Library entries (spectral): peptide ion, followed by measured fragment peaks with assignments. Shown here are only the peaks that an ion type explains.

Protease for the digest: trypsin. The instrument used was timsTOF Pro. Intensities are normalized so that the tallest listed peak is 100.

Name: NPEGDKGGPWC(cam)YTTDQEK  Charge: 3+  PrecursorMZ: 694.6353
513.712	7	y8-H2O++
620.286	26	y5+
721.335	47	y6+
755.327	11	b8+
866.391	6	y7-H2O+
867.392	6	y7-H2O+ M+1
884.398	67	y7+
1044.425	24	y8+
1684.717	9	y14+
1741.740	36	y15+
1852.769	12	y16-H2O+
1870.787	30	y16+
1950.811	15	y17-NH3+
1967.841	100	y17+
2081.879	53	p+
How sure: high